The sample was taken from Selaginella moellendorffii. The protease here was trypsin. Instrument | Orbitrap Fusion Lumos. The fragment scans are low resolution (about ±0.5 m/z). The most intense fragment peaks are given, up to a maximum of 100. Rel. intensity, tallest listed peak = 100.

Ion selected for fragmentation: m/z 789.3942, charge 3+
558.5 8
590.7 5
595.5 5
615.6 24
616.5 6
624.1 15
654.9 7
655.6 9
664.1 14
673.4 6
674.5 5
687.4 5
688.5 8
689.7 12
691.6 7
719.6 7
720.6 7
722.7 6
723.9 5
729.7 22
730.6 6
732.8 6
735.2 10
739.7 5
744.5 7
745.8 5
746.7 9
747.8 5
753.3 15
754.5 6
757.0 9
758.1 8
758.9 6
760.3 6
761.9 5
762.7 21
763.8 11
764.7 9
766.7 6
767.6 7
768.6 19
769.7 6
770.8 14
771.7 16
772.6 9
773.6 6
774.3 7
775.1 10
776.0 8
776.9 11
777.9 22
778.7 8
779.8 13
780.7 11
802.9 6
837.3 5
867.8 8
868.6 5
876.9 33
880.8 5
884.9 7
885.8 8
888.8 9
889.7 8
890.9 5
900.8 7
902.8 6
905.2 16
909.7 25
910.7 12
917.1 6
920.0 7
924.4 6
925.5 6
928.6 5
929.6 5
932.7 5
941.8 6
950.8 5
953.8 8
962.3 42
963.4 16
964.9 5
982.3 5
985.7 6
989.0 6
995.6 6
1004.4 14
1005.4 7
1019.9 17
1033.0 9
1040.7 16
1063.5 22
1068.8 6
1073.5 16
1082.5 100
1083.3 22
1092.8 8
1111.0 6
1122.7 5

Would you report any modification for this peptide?
Yes, the following: oxidation on M16.

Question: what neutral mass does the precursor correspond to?
Multiplying (m/z − 1.00728) by 3 gives a neutral mass of 2365.161 Da.

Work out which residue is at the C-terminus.
K (lysine).

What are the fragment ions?
y6 at 558.5; y7 at 615.6; y8 at 762.7; y9 at 909.7; y10 at 1040.7; y18++ at 962.3; y19++ at 1019.9; y20++ at 1063.5; b11 at 1092.8; b13++ at 664.1; b14++ at 729.7; b16++ at 876.9; b19++ at 1004.4; b20++ at 1033.0; b21++ at 1082.5; y7 M+1 at 616.5; y8 M+1 at 763.8; y9 M+1 at 910.7

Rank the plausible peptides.
1) AGLSDPNRPIASFMFM(ox)GPTGVGK - 0.98